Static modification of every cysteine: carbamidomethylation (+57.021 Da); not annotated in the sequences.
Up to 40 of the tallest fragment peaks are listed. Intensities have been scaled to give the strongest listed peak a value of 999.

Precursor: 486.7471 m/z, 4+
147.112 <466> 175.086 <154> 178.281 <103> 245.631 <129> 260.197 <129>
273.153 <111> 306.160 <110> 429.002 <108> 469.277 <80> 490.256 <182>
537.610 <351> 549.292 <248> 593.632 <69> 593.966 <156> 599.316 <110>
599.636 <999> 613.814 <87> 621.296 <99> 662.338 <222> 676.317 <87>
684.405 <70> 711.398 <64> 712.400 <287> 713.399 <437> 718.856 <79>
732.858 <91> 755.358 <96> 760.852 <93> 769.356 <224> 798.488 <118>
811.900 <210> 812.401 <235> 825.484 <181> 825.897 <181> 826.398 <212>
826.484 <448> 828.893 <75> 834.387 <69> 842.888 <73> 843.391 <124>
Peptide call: FWRMPECYIRGSTIK
Probability: 0.99
Mods: only the fixed ones; Calculated mass: 1942.9546 Da; Error: +2.4 ppm; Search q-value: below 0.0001; Observed mass: 1942.959 Da; Order not shown by the fragments: Y8-T13
Annotated peaks: 147.112 [y1]; 260.197 [y2]; 469.277 [y8²⁺]; 549.292 [y9²⁺]; 613.814 [y10²⁺]; 662.338 [y11²⁺]; 537.610 [y13³⁺]; 599.636 [y14³⁺]; 490.256 [b3]; 245.631 [b3²⁺]; 621.296 [b4]; 842.888 [b13²⁺]; 718.856 [y12-H2O²⁺]; 306.160 [a2]; 843.391 [b13²⁺ isotope]

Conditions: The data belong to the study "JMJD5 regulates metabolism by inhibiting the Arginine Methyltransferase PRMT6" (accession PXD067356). Species in the dataset: Homo sapiens and Mus musculus. The protease here was trypsin. Fragmentation was carried out by HCD, with Orbitrap Fusion Lumos as the instrument.